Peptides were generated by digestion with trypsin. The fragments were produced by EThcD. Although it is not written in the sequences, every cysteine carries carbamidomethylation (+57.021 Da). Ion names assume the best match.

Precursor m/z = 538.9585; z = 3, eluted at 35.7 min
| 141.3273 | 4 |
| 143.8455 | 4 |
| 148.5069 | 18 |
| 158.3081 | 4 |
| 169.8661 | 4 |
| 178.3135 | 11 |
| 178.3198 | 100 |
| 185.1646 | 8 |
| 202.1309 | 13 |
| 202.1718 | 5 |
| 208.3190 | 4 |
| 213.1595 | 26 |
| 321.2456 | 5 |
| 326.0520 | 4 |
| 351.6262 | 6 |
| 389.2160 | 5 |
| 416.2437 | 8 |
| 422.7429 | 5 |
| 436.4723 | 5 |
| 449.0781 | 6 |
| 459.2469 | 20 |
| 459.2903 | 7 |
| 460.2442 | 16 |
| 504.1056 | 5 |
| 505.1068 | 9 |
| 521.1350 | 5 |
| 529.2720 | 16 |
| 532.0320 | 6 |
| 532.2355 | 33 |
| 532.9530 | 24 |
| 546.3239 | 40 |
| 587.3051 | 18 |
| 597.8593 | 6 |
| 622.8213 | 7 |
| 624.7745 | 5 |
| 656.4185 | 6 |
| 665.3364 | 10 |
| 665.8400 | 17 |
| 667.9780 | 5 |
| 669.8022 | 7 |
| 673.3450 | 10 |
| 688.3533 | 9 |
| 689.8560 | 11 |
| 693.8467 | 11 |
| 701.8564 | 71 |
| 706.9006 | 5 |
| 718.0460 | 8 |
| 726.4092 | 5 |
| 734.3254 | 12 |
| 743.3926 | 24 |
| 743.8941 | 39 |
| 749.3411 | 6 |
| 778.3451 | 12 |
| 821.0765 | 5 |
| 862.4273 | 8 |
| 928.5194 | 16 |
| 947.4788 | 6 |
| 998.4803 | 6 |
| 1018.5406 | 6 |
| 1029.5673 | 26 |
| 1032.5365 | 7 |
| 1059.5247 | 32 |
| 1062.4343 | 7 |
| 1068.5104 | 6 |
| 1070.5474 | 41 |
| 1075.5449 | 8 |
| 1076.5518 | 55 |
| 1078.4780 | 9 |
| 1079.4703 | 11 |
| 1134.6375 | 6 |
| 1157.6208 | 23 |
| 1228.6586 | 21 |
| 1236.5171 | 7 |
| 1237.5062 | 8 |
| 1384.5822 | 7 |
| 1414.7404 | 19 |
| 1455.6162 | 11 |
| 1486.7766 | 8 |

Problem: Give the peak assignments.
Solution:
ion	m/z
y11(2+)	622.8213
y12(2+)	673.3450
y13(2+)	701.8564
z2	202.1309
z4	459.2469
z5	587.3051
z6	688.3533
z9	1070.5474
z12(2+)	665.3364
z13(2+)	693.8467
b2	213.1595
c5	459.2903
c6	546.3239
c9	928.5194
c10	1029.5673
c11	1157.6208
c12	1228.6586
c13	1414.7404
c14(2+)	743.3926
z3+H	389.2160
a2	185.1646
p-H2O(3+)	532.9530
c14(2+) 13C	743.8941

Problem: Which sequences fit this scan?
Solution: VIGTASRPETQAWAK
Conf.: confident
Alternative assignments: nothing close

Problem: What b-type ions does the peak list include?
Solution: b2.